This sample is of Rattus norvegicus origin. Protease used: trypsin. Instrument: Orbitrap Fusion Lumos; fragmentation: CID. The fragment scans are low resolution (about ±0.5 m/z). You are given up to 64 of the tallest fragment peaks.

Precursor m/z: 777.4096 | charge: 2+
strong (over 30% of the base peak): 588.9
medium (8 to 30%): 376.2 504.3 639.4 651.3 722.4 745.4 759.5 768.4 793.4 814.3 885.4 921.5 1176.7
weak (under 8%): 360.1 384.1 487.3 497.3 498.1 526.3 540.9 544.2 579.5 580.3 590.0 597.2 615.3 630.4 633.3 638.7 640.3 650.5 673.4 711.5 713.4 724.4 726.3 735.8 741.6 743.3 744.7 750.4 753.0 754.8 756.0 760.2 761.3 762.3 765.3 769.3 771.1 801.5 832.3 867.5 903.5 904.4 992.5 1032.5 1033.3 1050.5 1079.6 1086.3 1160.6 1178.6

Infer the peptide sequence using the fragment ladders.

For precursor m/z 777.4096 and charge 2+: neutral mass 1552.805 Da.

Reading the y ions from the C-terminus, with water plus a proton (19.018) as the start:
y1 376.2: +357.2 = K(+229.16)
y2 504.3: +128.1 = Q
y3 651.3: +147.0 = F
y4 722.4: +71.1 = A
y5 793.4: +71.0 = A
y6 921.5: +128.1 = Q
y7 992.5: +71.0 = A
y8 1079.6: +87.1 = S
y9 1176.7: +97.1 = P
From the last y ion up to MH+: 377.1 = an open gap

Series: b; read from: N-terminus; start: a proton (1.007):
b? 633.3: +632.3 = an open gap
b? 761.3: +128.0 = Q
b? 832.3: +71.0 = A
b? 1050.5: +218.2 = perhaps A + F, or A + M(+15.99), or M + S (order unknown)
b? 1178.6: +128.1 = Q
The whole peptide (MH+ - H2O) lies 357.2 above the last b ion, matching K(+229.16)

These singly charged ions give only part of the sequence: [377.1]PSAQAAFQK(tmt).

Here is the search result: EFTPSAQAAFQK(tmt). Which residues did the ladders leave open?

EFT accounts for the 377.1 gap (calc. 377.159).
Its calculated mass is 1552.809 Da, and the precursor gives 1552.805.

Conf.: 99%
Identified fragments: 376.2 (y1) | 504.3 (y2) | 651.3 (y3) | 722.4 (y4) | 793.4 (y5) | 921.5 (y6) | 992.5 (y7) | 1079.6 (y8) | 1176.7 (y9) | 588.9 (y9(2+)) | 639.4 (y10(2+)) | 633.3 (b6) | 761.3 (b7) | 832.3 (b8) | 1050.5 (b10) | 1178.6 (b11) | 630.4 (y10-H2O(2+)) | 615.3 (b6-H2O) | 743.3 (b7-H2O) | 814.3 (b8-H2O) | 885.4 (b9-H2O) | 1032.5 (b10-H2O) | 1160.6 (b11-H2O) | 768.4 (parent-H2O(2+)) | 762.3 (b7+i)